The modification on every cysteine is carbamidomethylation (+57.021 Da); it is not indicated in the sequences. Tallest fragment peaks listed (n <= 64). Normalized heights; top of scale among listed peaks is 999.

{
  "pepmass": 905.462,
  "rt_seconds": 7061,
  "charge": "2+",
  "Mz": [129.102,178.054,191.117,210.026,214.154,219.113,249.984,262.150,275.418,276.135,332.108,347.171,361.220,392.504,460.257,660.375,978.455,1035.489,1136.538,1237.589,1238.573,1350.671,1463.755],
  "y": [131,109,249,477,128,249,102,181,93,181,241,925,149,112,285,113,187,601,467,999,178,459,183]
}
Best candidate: AFQLLTTGSCAEAVVSR
How sure: almost certain, 99%
PTMs: only the fixed ones
Monoisotopic mass: 1808.9091 Da
Intensity explained: 74%
Bonds covered: 9 of 16
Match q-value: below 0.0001
Precursor neutral mass: 1808.909 Da
Residues whose order the peaks leave open: A1-F2, G8-A11, E12-V14, S16-R17
Annotated peaks:
- y12, 1237.589
- b3, 347.171
- y10, 1035.489
- y11, 1136.538
- y13, 1350.671
- b4, 460.257
- a2, 191.117
- b2, 219.113
- y14, 1463.755
- internal-FQ, 276.135
- y2, 262.150
- y3, 361.220
- y6, 660.375

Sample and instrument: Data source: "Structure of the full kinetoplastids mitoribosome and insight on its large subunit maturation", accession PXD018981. The study covers Leishmania tarentolae and Trypanosoma cruzi cruzi. Digestion: trypsin. Acquisition: HCD on Q Exactive.